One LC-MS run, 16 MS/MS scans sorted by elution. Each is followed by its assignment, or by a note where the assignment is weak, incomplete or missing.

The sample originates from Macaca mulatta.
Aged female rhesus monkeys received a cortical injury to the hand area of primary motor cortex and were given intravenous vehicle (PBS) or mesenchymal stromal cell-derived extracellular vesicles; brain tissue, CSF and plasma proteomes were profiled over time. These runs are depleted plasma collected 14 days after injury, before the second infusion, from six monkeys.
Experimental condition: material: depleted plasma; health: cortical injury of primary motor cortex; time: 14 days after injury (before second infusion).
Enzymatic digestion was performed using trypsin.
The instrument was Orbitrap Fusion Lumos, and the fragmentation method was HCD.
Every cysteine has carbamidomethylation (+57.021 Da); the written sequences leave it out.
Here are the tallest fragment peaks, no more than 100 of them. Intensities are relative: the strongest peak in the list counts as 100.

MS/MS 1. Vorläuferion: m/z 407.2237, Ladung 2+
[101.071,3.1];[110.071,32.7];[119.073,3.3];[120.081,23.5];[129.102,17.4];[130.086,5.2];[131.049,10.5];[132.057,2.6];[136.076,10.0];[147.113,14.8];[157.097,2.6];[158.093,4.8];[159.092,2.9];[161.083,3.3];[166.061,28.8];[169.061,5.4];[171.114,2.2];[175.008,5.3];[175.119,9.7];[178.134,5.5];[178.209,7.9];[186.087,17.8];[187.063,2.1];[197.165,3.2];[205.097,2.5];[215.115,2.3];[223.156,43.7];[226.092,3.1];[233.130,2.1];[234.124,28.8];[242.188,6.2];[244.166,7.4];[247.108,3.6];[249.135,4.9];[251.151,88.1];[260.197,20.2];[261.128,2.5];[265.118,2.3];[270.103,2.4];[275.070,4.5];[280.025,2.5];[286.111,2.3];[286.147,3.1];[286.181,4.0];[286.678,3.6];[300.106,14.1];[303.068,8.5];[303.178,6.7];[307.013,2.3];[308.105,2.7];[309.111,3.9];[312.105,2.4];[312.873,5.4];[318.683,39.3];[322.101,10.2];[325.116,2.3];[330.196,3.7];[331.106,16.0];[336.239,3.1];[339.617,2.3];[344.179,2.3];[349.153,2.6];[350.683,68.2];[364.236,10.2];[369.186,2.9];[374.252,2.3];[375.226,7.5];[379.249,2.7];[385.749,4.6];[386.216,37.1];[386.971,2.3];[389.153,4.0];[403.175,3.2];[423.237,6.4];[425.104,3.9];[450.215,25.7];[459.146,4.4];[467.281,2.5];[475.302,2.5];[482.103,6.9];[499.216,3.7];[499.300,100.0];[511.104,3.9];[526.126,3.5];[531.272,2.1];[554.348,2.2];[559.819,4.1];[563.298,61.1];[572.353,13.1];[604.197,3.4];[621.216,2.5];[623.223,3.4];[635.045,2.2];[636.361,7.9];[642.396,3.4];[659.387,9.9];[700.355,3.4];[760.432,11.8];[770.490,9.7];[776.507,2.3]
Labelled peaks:
175.119	y1
303.178	y3
450.215	y4
563.298	y5
700.355	y6
350.683	y6^2
251.151	b2
364.236	b3
158.093	y1-NH3
215.115	y2-NH3
386.216	y4-CH4SO
499.300	y5-CH4SO
636.361	y6-CH4SO
318.683	y6-CH4SO^2
223.156	a2
336.239	a3
375.226	precursor-CH4SO^2
110.071	immonium H
Top hit: LHIM[Oxidation]AGR (95%)
Probable second peptide in the scan: LGQYTSPTAKR [z=3] - b2 171.114, y3 374.252, y4 475.302, y5 572.353, y6 659.387, y7 760.432

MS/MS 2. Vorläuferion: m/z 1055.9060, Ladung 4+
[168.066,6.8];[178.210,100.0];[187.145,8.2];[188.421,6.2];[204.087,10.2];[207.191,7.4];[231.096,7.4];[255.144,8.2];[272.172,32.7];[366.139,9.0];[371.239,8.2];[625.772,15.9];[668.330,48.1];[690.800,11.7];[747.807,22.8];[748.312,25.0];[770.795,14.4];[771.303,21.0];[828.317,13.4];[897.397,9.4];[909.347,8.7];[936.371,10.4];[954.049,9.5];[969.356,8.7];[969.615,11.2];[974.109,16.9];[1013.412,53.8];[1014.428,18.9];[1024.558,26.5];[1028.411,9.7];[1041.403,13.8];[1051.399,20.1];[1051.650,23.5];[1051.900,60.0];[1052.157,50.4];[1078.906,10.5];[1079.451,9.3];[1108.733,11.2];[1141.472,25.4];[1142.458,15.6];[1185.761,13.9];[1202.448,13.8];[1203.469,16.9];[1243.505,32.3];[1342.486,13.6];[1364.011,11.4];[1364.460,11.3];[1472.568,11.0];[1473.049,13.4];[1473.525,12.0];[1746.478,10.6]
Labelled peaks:
272.172	y2
371.239	y3
668.330	y5
897.397	y7
1243.505	y9
690.800	y10^2
770.795	y11^2
828.317	y12^2
1028.411	y16^2
1078.906	y17^2
1202.448	y19^2
1364.011	y21^2
1013.412	b8
1141.472	b9
747.807	b12^2
909.347	b14^2
1108.733	b26^3
255.144	y2-NH3
187.145	a2
1051.399	precursor-H2O^4
1051.650	precursor-NH3^4
748.312	b12^2+i
771.303	y11^2+i
1051.900	precursor-NH3^4+i
1052.157	precursor-NH3^4+2i
Top hit: TLDHDRCDQHTDCYSCTANTNDCHWCNDHCVPR (90%)

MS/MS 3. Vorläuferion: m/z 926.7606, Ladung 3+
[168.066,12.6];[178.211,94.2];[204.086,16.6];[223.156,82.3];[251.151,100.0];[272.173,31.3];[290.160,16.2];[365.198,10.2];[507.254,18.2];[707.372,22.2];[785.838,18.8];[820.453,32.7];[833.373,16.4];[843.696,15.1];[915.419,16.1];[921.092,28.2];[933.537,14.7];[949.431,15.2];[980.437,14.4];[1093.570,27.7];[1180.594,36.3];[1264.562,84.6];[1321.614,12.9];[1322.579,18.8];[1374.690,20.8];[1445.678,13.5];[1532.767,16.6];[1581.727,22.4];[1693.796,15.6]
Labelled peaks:
507.254	y5
707.372	y7
820.453	y8
933.537	y9
1093.570	y10
1180.594	y11
1374.690	y13
1532.767	y15
915.419	y17^2
1264.562	y25^2
251.151	b2
365.198	b4
949.431	b10
290.160	b3-H2O
223.156	a2
921.092	precursor-NH3^3
Top hit: HLGGPCQAGAHCSAGHSCILTVSGTSR (90%)

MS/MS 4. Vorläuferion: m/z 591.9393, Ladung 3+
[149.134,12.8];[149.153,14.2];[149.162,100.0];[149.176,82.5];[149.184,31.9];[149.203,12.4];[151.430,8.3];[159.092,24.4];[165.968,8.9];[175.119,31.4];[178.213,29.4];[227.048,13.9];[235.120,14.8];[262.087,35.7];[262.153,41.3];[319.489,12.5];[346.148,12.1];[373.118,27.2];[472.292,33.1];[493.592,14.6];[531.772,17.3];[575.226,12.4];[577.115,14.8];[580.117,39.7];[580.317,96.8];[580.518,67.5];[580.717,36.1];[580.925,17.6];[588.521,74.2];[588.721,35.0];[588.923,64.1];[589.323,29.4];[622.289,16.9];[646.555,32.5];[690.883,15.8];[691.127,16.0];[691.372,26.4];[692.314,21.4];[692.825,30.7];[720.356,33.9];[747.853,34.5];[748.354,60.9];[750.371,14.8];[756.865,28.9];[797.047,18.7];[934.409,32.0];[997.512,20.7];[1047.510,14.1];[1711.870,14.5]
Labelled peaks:
175.119	y1
934.409	y7
756.865	y12^2
262.087	b2
575.226	y4-NH3
747.853	y12-H2O^2
748.354	y12-NH3^2
373.118	b3-NH3
Top hit: TCQSLHINEVCQER (90%)

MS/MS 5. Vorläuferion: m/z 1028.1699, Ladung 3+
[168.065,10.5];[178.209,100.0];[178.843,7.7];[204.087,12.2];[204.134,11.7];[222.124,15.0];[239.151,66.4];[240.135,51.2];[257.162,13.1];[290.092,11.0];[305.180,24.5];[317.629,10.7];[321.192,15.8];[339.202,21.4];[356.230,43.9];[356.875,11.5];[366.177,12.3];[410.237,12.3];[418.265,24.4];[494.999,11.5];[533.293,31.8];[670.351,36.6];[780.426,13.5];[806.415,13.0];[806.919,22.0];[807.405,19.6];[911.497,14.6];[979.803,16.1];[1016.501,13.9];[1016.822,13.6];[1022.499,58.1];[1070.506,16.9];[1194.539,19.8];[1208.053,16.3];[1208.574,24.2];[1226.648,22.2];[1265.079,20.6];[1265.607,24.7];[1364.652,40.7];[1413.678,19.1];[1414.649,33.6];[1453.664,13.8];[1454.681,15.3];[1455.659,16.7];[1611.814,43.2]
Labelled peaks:
204.134	y2
305.180	y3
418.265	y4
533.293	y5
670.351	y6
911.497	y8
1226.648	y11
1611.814	y14
806.415	y14^2
1208.053	y20^2
1413.678	y24^2
257.162	b2
356.230	b3
1070.506	y18-NH3^2
239.151	b2-H2O
240.135	b2-NH3
339.202	b3-NH3
410.237	b4-NH3
780.426	b7-NH3
1453.664	b12-H2O
1454.681	b12-NH3
1022.499	precursor-NH3^3
366.177	internal IHD
806.919	y14^2+i
Top hit: QKVAQLEEQCQEPCKDTVQIHDITGK (90%)

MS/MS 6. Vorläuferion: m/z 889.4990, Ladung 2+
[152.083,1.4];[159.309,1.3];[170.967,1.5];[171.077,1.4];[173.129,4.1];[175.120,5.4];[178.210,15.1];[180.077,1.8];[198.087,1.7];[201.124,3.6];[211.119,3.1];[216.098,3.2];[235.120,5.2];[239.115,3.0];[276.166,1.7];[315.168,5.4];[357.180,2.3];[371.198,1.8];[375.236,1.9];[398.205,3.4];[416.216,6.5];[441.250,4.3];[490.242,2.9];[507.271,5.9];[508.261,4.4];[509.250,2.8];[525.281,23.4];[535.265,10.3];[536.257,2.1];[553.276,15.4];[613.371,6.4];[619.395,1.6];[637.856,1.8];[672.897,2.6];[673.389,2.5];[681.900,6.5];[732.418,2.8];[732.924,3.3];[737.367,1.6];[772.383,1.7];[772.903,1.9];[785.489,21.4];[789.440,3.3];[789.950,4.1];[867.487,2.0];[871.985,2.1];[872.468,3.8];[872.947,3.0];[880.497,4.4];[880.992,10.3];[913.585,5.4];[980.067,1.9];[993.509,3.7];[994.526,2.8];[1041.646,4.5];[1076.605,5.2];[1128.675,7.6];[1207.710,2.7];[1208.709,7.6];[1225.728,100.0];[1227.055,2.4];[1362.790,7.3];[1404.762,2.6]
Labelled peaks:
175.120	y1
276.166	y2
785.489	y6
1225.728	y10
613.371	y10^2
553.276	b6
993.509	b10
1207.710	y10-H2O
1208.709	y10-NH3
535.265	b6-H2O
536.257	b6-NH3
880.497	precursor-H2O^2
880.992	precursor-NH3^2
441.250	internal LAQQ
Top hit: AGNPRGLAQQQRPKTR (90%)

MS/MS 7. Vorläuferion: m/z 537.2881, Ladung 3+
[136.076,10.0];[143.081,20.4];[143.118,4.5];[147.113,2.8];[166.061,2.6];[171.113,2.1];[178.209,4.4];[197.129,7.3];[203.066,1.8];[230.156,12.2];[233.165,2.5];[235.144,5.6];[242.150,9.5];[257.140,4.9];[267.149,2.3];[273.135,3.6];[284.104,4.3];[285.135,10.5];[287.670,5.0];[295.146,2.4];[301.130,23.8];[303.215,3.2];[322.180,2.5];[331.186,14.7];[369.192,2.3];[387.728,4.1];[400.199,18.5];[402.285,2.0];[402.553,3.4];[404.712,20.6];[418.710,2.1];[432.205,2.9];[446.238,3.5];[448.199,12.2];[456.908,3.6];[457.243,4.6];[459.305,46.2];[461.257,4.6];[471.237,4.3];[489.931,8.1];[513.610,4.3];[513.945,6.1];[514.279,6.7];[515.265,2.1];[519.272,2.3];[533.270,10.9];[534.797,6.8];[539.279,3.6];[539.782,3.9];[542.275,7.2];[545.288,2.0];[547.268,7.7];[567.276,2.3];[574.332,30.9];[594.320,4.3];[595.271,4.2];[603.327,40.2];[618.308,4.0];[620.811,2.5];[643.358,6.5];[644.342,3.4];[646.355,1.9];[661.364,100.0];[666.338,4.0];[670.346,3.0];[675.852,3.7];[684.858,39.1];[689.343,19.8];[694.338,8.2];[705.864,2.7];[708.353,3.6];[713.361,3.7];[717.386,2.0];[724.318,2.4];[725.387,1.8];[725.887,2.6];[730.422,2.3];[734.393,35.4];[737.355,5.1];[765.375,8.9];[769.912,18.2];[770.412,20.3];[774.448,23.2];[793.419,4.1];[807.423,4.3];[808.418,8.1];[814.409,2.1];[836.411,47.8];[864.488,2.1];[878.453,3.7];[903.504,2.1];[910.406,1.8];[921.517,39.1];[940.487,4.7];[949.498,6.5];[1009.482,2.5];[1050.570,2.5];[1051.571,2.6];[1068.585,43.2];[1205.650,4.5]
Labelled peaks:
147.113	y1
303.215	y2
402.285	y3
459.305	y4
230.156	y4^2
574.332	y5
287.670	y5^2
661.364	y6
331.186	y6^2
774.448	y7
387.728	y7^2
921.517	y8
1068.585	y9
534.797	y9^2
1205.650	y10
603.327	y10^2
684.858	y11^2
456.908	y11^3
734.393	y12^2
489.931	y12^3
769.912	y13^2
513.610	y13^3
143.081	b2
242.150	b3
542.275	b5
689.343	b6
836.411	b7
418.710	b7^2
949.498	b8
643.358	y6-H2O
644.342	y6-NH3
322.180	y6-H2O^2
903.504	y8-H2O
1050.570	y9-H2O
594.320	y10-H2O^2
675.852	y11-H2O^2
725.387	y12-H2O^2
567.276	b10-H2O^2
514.279	a5
808.418	a7
143.118	internal AV-CO
171.113	internal AV
203.066	internal SD
257.140	internal HF-CO
267.149	internal FF-CO
273.135	internal YH-CO
285.135	internal HF
295.146	internal FF
301.130	internal YH
400.199	internal VYH
432.205	internal HFF
448.199	internal YHF
471.237	internal AVYH
545.288	internal HFFI
547.268	internal VYHF
595.271	internal YHFF
136.076	immonium Y
457.243	y11^3+i
513.945	y13^3+i
725.887	y12-H2O^2+i
770.412	y13^2+i
1051.571	y9-H2O+i
Top hit: AAVYHFFISDGVRK (99%)

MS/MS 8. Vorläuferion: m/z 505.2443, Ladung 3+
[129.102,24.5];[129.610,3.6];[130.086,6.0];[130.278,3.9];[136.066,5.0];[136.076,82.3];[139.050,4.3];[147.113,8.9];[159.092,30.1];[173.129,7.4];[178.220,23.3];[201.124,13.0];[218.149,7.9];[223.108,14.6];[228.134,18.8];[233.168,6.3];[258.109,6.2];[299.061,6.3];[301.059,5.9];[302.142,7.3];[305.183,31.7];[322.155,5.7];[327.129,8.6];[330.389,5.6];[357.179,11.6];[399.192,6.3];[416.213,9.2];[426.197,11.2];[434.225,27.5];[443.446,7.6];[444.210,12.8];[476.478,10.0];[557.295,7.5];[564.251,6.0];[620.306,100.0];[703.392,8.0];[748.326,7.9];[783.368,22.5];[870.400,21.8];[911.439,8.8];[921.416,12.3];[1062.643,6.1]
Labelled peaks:
147.113	y1
218.149	y2
305.183	y3
434.225	y4
620.306	y5
783.368	y6
870.400	y7
228.134	b2
357.179	b3
444.210	b4
557.295	b5
129.102	y1-H2O
130.086	y1-NH3
201.124	y2-NH3
416.213	y4-H2O
302.142	y5-NH3^2
426.197	b4-H2O
258.109	internal QE
136.076	immonium Y
159.092	immonium W
Top hit: VQESLSSYWESAK (99%)

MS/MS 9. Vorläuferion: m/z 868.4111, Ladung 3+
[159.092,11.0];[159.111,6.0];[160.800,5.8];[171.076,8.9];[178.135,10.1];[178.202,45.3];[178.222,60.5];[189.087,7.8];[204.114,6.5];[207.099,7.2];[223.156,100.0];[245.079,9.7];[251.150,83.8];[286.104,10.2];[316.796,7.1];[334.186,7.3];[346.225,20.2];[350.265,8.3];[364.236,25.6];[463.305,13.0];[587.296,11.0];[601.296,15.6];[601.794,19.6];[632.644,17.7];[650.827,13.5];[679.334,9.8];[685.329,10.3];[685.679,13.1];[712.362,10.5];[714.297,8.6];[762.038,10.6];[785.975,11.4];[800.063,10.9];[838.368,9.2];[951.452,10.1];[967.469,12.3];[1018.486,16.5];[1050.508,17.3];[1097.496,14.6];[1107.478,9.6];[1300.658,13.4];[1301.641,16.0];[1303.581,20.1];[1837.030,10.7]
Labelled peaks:
207.099	y2
1107.478	y10
1303.581	y12
251.150	b2
364.236	b3
463.305	b4
967.469	b9
601.296	b11^2
1300.658	b12
650.827	b12^2
189.087	y2-H2O
346.225	b3-H2O
1018.486	b19-H2O^2
223.156	a2
245.079	internal ED
601.794	b11^2+i
Top hit: HIIVACEGSPHVPVHFDASVEDST (90%)

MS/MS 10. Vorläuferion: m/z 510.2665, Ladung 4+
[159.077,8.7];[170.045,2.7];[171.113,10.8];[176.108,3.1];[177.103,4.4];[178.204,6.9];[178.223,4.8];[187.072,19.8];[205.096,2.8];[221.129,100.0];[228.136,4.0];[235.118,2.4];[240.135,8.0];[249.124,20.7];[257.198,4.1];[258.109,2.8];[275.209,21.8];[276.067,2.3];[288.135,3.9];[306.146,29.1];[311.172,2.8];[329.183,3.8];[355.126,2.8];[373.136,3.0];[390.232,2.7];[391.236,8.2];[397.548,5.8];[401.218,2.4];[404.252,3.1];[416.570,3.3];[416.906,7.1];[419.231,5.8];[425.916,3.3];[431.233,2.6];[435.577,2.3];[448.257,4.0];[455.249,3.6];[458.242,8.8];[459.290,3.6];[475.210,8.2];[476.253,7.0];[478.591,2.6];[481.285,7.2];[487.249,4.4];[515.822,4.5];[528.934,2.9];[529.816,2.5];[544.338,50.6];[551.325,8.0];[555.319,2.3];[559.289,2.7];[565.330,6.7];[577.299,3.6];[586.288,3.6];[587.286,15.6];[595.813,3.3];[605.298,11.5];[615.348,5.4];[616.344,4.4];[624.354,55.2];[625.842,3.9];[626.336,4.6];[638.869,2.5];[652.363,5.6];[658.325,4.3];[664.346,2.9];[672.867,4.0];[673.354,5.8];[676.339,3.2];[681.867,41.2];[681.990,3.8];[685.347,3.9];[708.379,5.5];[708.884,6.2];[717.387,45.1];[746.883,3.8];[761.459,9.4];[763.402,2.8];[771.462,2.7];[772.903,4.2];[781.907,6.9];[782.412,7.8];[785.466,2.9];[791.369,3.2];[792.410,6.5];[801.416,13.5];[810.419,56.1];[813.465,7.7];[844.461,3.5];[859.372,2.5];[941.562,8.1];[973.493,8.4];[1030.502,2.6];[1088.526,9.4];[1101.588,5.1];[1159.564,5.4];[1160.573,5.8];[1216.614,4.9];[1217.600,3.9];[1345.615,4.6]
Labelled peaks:
275.209	y2
404.252	y3
551.325	y4
761.459	y6
459.290	y7^2
515.822	y8^2
544.338	y9^2
624.354	y10^2
416.570	y10^3
681.867	y11^2
717.387	y12^2
478.591	y12^3
781.907	y13^2
810.419	y14^2
249.124	b2
306.146	b3
419.231	b4
476.253	b5
605.298	b6
676.339	b7
791.369	b8
257.198	y2-H2O
615.348	y10-H2O^2
672.867	y11-H2O^2
673.354	y11-NH3^2
708.379	y12-H2O^2
772.903	y13-H2O^2
801.416	y14-H2O^2
288.135	b3-H2O
401.218	b4-H2O
458.242	b5-H2O
587.286	b6-H2O
658.325	b7-H2O
221.129	a2
391.236	a4
448.257	a5
577.299	a6
159.077	internal GE-CO
171.113	internal GL
177.103	internal FG-CO
187.072	internal GE
205.096	internal FG
228.136	internal GLG
258.109	internal GEA
276.067	internal DC
373.136	internal GEAD
487.249	internal CGLR
708.884	y12-H2O^2+i
782.412	y13^2+i
Top hit: TFGLGEADCGLRPLFEKK (99%)

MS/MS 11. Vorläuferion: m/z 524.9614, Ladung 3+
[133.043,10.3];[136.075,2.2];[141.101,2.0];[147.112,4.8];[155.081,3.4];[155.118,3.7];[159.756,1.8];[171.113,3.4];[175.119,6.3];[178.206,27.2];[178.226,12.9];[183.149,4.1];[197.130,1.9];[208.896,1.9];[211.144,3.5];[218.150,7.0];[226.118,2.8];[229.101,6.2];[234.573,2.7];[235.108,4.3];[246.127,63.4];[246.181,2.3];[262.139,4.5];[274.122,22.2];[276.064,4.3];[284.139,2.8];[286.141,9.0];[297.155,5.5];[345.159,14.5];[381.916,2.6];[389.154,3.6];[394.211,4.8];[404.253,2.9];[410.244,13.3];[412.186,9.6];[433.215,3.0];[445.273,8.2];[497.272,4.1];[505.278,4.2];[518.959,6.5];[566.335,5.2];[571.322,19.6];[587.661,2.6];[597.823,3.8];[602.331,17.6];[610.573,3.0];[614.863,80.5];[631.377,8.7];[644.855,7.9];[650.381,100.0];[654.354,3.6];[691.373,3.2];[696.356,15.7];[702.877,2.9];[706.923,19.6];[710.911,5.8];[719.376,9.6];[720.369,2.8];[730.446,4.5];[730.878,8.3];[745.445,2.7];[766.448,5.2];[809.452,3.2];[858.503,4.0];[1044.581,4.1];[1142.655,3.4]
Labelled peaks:
175.119	y1
445.273	y8^2
566.335	y10^2
614.863	y11^2
410.244	y11^3
650.381	y12^2
706.923	y13^2
274.122	b2
345.159	b3
691.373	b13-NH3^2
133.043	a1
246.127	a2
518.959	precursor-H2O^3
183.149	internal PL-CO
211.144	internal PL
Top hit: CLAPLEGARFALVR (90%)
Probable second peptide in the scan: LGDFPWQVGIKDAK [z=3] - y1 147.112, b2 171.113, y2 218.150, b3 286.141, y6 631.377, y7 730.446, y8 858.503, y9 1044.581

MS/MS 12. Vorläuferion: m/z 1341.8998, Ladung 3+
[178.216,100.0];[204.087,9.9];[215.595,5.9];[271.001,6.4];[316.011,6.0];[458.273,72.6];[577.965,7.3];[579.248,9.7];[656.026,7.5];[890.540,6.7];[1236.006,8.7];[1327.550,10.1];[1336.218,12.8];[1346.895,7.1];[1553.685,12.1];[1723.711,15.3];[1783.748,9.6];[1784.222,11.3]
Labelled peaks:
458.273	y4
1553.685	y13
579.248	b5
1236.006	b21^2
1336.218	precursor-NH3^3
Top hit: TPENHPNDDLTMNYCRNPDADTGPWCFTMDPSVR (60%) / something unlisted (40%)

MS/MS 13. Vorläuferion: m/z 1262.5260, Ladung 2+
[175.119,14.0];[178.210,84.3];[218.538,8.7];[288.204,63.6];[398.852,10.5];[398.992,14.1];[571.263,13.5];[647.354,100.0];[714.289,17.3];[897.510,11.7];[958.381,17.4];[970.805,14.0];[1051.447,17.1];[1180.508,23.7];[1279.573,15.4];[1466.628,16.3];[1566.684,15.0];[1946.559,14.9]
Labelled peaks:
175.119	y1
288.204	y2
647.354	y5
1051.447	y8
1180.508	y9
1279.573	y10
1566.684	y12
714.289	b6
Top hit: STCIHDEDTWVECEDPFDLR (90%)

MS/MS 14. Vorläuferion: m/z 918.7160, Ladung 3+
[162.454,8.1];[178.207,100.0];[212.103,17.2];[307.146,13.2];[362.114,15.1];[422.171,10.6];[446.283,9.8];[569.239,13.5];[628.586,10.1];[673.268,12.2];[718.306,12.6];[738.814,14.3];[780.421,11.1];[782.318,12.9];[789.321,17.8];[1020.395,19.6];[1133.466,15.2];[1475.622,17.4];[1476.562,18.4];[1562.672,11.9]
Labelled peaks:
307.146	y2
422.171	y3
569.239	y4
789.321	y6
1020.395	y8
1133.466	y9
1475.622	y12
1562.672	y13
362.114	b3
673.268	b6
212.103	internal NP
Top hit: CSNPDVYGADISPNMLCAGYFDCK (90%)

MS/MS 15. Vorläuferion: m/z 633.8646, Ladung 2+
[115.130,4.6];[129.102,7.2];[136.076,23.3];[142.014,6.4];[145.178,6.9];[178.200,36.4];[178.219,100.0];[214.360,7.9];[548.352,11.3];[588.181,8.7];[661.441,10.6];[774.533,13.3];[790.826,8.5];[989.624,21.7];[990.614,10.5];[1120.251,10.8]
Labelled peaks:
548.352	y4
661.441	y5
774.533	y6
989.624	y8
136.076	immonium Y
Top hit: YNSQLLLFLR (90%)

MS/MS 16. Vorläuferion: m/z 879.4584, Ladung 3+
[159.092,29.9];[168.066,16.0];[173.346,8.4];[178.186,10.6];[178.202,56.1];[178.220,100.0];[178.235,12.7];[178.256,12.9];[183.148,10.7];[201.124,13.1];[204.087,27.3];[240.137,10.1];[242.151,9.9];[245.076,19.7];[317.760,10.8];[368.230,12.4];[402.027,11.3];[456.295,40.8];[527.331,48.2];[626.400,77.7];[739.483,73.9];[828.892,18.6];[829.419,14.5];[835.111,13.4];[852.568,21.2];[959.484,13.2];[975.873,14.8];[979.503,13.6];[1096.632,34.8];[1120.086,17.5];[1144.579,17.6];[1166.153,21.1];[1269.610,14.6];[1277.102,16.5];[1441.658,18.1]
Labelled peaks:
456.295	y4
527.331	y5
626.400	y6
739.483	y7
852.568	y8
1096.632	y10
1269.610	b12
1441.658	b14
368.230	y3-NH3
240.137	internal AAP
242.151	internal VAA
Top hit: FGGVLHLSDLDDDGVDEIIVAAPLR (90%)